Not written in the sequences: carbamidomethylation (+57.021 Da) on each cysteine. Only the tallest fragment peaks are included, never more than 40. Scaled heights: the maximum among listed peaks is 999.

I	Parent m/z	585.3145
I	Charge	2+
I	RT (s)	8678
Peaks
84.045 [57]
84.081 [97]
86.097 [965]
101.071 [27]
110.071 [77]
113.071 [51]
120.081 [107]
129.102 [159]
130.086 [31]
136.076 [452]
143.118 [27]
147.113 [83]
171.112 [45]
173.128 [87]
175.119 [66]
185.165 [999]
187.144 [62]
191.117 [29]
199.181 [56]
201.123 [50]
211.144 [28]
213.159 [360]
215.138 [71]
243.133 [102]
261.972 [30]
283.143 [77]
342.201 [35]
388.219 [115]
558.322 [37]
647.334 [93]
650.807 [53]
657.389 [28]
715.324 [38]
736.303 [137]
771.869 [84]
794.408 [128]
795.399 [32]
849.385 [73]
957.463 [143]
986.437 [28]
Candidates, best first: {"LVYFNSEAVK": 0.90}
Mods: none
Formula: C55H84N12O16
Calculated mass: 1168.6128 Da
Explained intensity: 72%
Bonds covered: 4 of 9
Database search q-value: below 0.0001
Protein: Uncharacterized protein (TRIADDRAFT_50539, B3S1J2)
Position in protein: 225-234
Order not fixed by the main ion series: L1-V2, N5-V9
Ions assigned:
- immonium E-H2O, 84.045
- immonium K-NH3, 84.081
- immonium L/I, 86.097
- immonium F, 120.081
- y_1-H2O, 129.102
- y_1-NH3, 130.086
- immonium Y, 136.076
- internal AV-CO, 143.118
- y_1, 147.113
- internal AV, 171.112
- a_2, 185.165
- b_2, 213.159
- y_6, 647.334
- y_7, 794.408
- y_8, 957.463

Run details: The sample under study is from Trichoplax sp. H2. Conditions of this sample: material: whole animals. Protease: trypsin. Peptides were fragmented with HCD and the spectra were recorded on Q Exactive.